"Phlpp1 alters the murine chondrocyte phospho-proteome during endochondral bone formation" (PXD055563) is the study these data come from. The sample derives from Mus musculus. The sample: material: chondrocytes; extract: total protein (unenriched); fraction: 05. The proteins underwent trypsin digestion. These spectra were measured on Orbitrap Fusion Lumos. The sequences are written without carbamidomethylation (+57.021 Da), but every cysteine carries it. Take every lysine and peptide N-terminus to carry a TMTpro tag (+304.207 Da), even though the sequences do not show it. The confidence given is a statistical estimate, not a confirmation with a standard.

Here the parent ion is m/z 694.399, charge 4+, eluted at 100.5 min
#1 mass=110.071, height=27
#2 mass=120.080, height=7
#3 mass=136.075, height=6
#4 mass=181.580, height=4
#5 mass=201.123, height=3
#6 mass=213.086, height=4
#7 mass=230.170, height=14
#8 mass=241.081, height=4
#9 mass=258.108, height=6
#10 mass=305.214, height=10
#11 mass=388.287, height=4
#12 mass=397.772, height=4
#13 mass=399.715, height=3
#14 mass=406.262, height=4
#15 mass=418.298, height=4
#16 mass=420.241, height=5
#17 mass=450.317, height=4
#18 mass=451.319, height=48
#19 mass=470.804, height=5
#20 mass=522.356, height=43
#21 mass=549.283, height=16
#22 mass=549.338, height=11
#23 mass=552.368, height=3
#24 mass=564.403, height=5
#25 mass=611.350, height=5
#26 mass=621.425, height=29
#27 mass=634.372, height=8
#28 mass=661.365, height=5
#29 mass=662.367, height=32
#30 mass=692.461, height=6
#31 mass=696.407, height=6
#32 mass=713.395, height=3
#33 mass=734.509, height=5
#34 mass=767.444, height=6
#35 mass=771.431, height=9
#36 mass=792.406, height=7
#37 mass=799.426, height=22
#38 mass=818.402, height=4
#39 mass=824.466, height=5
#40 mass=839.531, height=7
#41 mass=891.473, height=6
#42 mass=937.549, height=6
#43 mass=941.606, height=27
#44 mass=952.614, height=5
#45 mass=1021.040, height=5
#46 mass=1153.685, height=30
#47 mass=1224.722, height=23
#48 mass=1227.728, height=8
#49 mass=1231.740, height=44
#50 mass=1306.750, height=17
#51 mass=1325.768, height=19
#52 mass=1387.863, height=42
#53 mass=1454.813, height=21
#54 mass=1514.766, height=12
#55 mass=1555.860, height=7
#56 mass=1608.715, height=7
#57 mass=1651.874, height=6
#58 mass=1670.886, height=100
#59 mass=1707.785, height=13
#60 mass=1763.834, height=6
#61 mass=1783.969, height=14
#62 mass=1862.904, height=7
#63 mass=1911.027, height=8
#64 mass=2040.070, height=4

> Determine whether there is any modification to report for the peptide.
Nope.

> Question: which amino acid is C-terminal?
That is lysine (K).

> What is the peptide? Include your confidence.
GKFPDATETDLQELVAK (99%)

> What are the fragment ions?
[(451.319, "y1 +K"), (522.356, "y2 +A"), (621.425, "y3 +V"), (734.509, "y4 +L"), (397.772, "b2^2+ +GK"), (941.606, "b3 +F"), (1153.685, "b5 +PD"), (1224.722, "b6 +A"), (1325.768, "b7 +T"), (1454.813, "b8 +E"), (1555.860, "b9 +T"), (1670.886, "b10 +D"), (1783.969, "b11 +L"), (1021.040, "b13^2+ +QE"), (213.086, "int(PD)"), (258.108, "int(QE)"), (120.080, "imm F"), (305.214, "whole tag")]

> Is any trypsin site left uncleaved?
It contains 1, located after K2.

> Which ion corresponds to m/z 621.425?
For m/z 621.425, the assignment is y3: the last 3 residues (VAK), charge 1+.